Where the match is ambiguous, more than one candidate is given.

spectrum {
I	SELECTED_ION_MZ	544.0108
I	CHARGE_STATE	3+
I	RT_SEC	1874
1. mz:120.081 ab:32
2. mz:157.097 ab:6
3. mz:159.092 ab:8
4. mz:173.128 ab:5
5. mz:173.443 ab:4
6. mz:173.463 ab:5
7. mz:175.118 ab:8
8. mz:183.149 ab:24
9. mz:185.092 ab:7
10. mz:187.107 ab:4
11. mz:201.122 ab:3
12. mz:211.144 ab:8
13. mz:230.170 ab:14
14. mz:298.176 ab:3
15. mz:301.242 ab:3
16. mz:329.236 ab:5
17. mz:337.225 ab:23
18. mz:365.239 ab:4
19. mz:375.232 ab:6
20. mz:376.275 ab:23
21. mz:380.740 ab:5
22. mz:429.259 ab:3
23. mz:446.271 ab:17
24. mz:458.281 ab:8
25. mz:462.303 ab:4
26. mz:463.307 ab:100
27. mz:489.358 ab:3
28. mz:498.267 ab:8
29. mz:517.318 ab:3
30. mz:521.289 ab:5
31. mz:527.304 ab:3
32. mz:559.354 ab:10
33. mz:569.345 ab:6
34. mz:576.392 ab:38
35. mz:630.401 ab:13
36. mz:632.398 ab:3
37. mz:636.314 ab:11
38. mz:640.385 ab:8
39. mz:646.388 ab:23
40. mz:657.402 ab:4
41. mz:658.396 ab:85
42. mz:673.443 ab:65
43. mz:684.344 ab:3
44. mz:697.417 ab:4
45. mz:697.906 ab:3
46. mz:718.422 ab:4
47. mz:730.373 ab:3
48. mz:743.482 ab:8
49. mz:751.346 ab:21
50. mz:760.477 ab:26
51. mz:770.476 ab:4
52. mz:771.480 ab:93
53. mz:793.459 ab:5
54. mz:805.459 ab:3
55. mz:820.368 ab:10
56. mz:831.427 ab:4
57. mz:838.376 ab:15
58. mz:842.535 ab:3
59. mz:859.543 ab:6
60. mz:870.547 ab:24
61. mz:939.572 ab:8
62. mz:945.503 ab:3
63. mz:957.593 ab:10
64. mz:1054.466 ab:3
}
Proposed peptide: [TMT6plex]-VESLLVSPISK[TMT6plex]
Assignment confidence: 99%
Modified residues: a TMT 6/10/11-plex tag on the N-terminus and a TMT 6/10/11-plex tag on K11; Error: -0.8 ppm; Matched intensity: 70%; Bonds covered: 9 of 10; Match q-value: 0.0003; Order not fixed by the main ion series: S3-L4
Assigned peaks:
157.097: SP-CO internal
173.128: SL-CO internal
183.149: PI-CO internal
185.092: SP internal
187.107: VS internal
201.122: SL internal
211.144: PI internal
230.170: tag ion
298.176: SPI internal
301.242: a1
329.236: b1
337.225: y4++
376.275: y1
380.740: y5++
458.281: b2
463.307: y2
517.318: a3
527.304: b3-H2O
576.392: y3
630.401: a4
640.385: b4-H2O
658.396: b4
673.443: y4
743.482: a5
760.477: y5
771.480: b5
859.543: y6
870.547: b6
939.572: b7-H2O

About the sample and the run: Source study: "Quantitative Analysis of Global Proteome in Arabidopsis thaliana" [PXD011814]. The sample analysed here came from Arabidopsis thaliana. Proteolytic enzyme: trypsin. Data were collected with HCD fragmentation on Q Exactive.